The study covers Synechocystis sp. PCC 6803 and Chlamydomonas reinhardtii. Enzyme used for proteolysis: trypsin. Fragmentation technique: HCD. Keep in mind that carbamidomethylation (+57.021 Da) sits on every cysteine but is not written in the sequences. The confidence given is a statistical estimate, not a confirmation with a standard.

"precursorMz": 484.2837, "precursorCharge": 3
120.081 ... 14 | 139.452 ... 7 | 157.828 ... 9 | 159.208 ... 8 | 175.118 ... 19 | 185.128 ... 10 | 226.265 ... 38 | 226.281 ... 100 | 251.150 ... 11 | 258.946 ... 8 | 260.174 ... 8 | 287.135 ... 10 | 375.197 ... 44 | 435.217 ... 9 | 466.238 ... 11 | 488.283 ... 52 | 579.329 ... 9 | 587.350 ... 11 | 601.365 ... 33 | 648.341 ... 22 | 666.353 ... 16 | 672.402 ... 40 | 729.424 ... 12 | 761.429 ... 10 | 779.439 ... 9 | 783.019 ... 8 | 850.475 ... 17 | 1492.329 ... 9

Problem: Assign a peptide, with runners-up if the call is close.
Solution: IHQSISIALLAER
Estimated probability: 99%

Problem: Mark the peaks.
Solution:
ion	m/z
y1	175.118
int. IA	185.128
b2	251.150
y2-NH3	287.135
y3	375.197
b4	466.238
y4	488.283
b5	579.329
y5	601.365
b6-H2O	648.341
b6	666.353
y6	672.402
b7-H2O	761.429
b7	779.439
b8	850.475

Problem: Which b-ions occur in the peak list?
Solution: b2, b4, b5, b6, b7 and b8.

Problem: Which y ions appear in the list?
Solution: y1, y3, y4, y5 and y6.